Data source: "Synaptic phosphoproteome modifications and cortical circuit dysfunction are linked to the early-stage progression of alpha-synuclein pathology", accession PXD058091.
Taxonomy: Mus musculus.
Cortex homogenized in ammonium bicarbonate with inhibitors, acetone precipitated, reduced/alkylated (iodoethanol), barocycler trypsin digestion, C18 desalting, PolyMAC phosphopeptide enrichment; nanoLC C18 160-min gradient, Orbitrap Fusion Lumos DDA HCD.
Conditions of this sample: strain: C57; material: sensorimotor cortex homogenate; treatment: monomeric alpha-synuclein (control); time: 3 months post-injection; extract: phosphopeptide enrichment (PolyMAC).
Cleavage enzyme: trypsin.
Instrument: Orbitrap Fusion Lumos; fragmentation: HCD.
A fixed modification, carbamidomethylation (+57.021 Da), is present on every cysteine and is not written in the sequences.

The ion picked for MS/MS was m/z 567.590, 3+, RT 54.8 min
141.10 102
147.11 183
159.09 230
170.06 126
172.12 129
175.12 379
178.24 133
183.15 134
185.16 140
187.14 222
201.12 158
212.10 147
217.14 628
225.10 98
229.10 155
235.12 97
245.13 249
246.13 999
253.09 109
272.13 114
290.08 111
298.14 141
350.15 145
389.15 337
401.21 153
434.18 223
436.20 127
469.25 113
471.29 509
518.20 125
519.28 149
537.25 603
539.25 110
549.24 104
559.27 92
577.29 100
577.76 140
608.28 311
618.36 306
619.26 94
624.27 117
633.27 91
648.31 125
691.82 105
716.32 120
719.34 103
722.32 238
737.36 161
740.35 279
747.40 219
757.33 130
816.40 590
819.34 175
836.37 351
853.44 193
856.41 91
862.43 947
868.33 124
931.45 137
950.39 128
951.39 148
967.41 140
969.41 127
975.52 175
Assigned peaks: 175.12 (y1), 389.15 (b3), 434.18 (b7-H2O++), 518.20 (b4-H2O), 519.28 (y4), 633.27 (b5), 648.31 (y5), 719.34 (y6), 722.32 (y12++), 816.40 (y7), 868.33 (b7-NH3), 931.45 (y8)
Proposed sequence: QEMFPHDPAEALCR 0.99
Modified residues: only the fixed ones; Elemental formula: C72H109N21O23S2; Calculated mass: 1699.7447 Da; Matched intensity: 19%; Cleavages seen: 9 of 13; Protein match: Protein phosphatase 1E (Ppm1e, Q80TL0); Protein positions: 292-305; Residues whose order the peaks leave open: Q1-E2, F4-P5, A11-C13
Probably mixed in: MIVECVMNNATCTR, 3+, precursor 566.92. Ions: 245.13 (b2), 436.20 (y3), 537.25 (y4), 608.28 (y5), 836.37 (y7), 967.41 (y8)